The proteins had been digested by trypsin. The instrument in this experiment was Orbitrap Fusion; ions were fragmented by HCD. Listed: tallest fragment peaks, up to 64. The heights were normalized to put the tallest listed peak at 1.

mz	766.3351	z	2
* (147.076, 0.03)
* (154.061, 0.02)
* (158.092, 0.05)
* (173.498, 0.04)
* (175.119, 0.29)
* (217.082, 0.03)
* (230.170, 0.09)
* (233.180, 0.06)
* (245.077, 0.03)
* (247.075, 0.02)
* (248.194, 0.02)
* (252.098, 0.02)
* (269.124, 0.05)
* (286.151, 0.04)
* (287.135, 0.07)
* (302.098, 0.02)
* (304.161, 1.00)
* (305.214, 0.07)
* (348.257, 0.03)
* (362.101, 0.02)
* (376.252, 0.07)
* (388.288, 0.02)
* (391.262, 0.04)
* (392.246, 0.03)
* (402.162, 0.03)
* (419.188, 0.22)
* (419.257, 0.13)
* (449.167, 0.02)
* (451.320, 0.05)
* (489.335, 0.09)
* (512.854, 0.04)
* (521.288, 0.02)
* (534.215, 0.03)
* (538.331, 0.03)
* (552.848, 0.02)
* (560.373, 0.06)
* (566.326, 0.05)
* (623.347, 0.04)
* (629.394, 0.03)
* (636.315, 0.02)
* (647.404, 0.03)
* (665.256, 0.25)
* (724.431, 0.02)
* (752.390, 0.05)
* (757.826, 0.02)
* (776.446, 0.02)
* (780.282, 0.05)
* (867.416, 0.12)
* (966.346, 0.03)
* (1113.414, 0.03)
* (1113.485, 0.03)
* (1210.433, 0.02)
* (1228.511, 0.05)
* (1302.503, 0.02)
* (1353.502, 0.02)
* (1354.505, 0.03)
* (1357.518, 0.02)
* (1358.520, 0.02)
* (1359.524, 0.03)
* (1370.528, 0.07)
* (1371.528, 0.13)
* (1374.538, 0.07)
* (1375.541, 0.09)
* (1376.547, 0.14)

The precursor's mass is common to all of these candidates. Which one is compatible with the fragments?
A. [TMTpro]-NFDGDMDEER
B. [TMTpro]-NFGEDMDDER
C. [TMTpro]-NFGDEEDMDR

Best fit: B

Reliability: very strong, 99%
Peak annotations: y_1-NH3 (158.092), y_1 (175.119), int ED-CO (217.082), int ED (245.077), int DM (247.075), y_2-H2O (286.151), y_2-NH3 (287.135), int GED (302.098), y_2 (304.161), tag ion (305.214), int DMD (362.101), a_1 (391.262), y_3-NH3 (402.162), y_3 (419.188), b_1 (419.257), int FGED (449.167), y_4 (534.215), a_2 (538.331), b_2 (566.326), b_3 (623.347), y_5 (665.256), b_4 (752.390), prec-NH3 2+ (757.826), y_6 (780.282), b_5 (867.416), y_8 (966.346), y_9 (1113.414), b_7 (1113.485), b_8 (1228.511)